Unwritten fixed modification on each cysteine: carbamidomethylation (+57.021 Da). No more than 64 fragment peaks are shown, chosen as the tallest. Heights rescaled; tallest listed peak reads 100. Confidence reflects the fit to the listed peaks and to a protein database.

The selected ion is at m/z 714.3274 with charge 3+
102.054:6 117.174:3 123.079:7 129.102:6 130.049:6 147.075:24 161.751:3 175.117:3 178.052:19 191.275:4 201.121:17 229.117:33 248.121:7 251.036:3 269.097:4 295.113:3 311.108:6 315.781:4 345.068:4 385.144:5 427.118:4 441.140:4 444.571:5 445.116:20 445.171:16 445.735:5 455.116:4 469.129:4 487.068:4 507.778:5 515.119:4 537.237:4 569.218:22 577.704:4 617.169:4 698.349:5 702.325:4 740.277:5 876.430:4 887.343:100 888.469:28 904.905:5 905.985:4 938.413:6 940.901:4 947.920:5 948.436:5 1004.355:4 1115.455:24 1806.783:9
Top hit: KM(ox)VTEDEVRQTENTESTQ
Match confidence: 60%
Other candidates: n/a
Observed mass: 2139.960 Da
Fragment annotation:
102.054,immonium E
130.049,y1-NH3
147.075,y1
248.121,y2
702.325,b6-H2O
938.413,b16-H2O²⁺
948.436,b8
1806.783,b15

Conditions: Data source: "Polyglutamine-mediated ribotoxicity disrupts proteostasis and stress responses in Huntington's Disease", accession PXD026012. Species listed for the study: Homo sapiens and Mus musculus. Sample details: method: HCD, Orbitrap MS/MS peak list (MaxQuant). The enzyme used for digestion was trypsin. Peaks come from MaxQuant's processed lists, in which most multiply charged fragments are given as 1+.